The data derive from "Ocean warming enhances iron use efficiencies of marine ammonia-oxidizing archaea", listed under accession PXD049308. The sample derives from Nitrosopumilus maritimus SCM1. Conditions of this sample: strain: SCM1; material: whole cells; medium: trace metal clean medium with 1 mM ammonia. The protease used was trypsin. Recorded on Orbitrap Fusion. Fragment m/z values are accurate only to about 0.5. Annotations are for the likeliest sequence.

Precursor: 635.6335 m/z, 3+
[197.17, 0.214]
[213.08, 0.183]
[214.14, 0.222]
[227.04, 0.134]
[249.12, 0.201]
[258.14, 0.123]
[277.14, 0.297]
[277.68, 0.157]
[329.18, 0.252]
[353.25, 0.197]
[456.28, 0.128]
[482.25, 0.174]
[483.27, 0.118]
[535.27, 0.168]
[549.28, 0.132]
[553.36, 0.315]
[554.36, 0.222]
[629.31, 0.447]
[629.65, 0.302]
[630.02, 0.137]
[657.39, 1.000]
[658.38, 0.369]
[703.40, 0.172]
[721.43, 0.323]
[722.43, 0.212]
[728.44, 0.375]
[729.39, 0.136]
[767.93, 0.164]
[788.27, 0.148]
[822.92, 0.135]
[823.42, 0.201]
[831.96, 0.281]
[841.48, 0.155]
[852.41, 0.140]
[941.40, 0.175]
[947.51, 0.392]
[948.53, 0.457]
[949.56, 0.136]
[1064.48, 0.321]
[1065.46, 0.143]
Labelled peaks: [(657.39, "y5"), (329.18, "y5++"), (728.44, "y6 +A"), (841.48, "y7 +I"), (277.14, "b2 +YL"), (852.41, "b7"), (1064.48, "b9 +PD"), (823.42, "y7-H2O"), (249.12, "a2"), (629.65, "prec-H2O+++"), (658.38, "y5 isotope"), (729.39, "y6 isotope"), (1065.46, "b9 isotope")]
Candidate: YLDKDGC[Carbamidomethyl]PDIAPEQQR (0.90)
Elemental formula: C80H125N23O29S | Mass error: +2.8 ppm | Organism: Nitrosopumilus maritimus | Stretches of unproven order: Y1-L2, D3-C7, P8-D9, P12-R16